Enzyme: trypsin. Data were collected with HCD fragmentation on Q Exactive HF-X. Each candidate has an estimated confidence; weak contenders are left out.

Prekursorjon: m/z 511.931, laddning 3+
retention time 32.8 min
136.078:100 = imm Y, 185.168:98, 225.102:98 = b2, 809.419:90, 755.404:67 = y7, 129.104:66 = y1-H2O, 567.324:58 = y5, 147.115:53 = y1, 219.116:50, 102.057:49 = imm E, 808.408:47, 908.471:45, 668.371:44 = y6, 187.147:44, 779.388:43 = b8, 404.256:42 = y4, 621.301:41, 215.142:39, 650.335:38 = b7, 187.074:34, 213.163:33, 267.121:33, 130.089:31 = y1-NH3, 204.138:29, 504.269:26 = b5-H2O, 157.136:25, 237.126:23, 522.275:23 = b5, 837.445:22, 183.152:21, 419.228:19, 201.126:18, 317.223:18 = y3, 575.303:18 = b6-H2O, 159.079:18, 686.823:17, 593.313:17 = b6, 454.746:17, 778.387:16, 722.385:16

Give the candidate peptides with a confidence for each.
1. SHPLSAGESTYSGIK	0.99

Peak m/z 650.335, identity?
m/z 650.335 is due to b7, that is, the first 7 residues (SHPLSAG), charge 1+.

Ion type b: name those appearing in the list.
b2, b5, b6, b7 and b8.

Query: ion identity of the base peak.
What appears at m/z 136.078 is imm Y, namely the immonium ion of tyrosine.